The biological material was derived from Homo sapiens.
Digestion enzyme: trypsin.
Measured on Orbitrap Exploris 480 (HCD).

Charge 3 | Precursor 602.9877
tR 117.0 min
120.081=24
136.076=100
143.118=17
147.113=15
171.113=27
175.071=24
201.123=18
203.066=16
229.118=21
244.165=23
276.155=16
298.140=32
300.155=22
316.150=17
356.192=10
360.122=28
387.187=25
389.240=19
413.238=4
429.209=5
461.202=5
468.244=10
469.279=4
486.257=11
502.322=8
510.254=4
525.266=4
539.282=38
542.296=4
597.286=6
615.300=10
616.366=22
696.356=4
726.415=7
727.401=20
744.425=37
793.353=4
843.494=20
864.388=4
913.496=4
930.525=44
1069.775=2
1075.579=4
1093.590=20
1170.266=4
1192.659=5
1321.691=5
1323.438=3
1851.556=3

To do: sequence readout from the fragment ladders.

The precursor at m/z 602.9877, charge 3+, has a neutral mass of 1805.941 Da.

The y series is read from the C-terminus and starts from water plus a proton (19.018):
y1 147.113: +128.095 = K
y2 276.155: +129.042 = E
y3 389.240: +113.085 = L/I
y4 502.322: +113.082 = L/I
y5 616.366: +114.044 = N
y6 744.425: +128.059 = Q
y7 843.494: +99.069 = V
y8 930.525: +87.031 = S
y9 1093.590: +163.065 = Y
y10 1192.659: +99.069 = V
y11 1321.691: +129.032 = E
Between the last y ion and the whole peptide (MH+): 485.26 = residues left unassigned

With a proton (1.007) as the starting point, the b ladder from the N-terminus reads:
b2 203.066: +202.059 = possibly A + M, or C + V, or D + S
b3 316.150: +113.084 = L/I
b4 387.187: +71.037 = A
b5 486.257: +99.070 = V
b6 615.300: +129.043 = E

Sequence with mass gaps: <gap 202.059>LAVEVYSVQNLLEK. Each L may be isoleucine.

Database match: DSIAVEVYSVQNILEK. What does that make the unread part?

The gap of 202.059 is DS, calculated 202.059.
Total: 1805.941 Da calculated, 1805.941 Da from the precursor.

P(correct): 0.99
Explained peaks: 136.076 imm. Y, 930.525 y(8), 744.425 y(6), 298.140 b(3)-H2O, 171.113 internal AV, 387.187 b(4), 175.071 a(2), 300.155 internal AVE, 616.366 y(5), 229.118 internal VE, 843.494 y(7), 727.401 y(6)-NH3, 1093.590 y(9), 389.240 y(3), 201.123 internal SI, 316.150 b(3), 143.118 internal AV-CO, 203.066 b(2), 276.155 y(2), 147.113 y(1), 486.257 b(5), 615.300 b(6), 468.244 b(5)-H2O, 356.192 internal QNI, 502.322 y(4), 726.415 y(6)-H2O, 597.286 b(6)-H2O, 429.209 internal SVQN, 1192.659 y(10), 1321.691 y(11), 1075.579 y(9)-H2O, 913.496 y(8)-NH3, 696.356 b(7)-H2O, 469.279 internal QNIL, 413.238 internal IAVE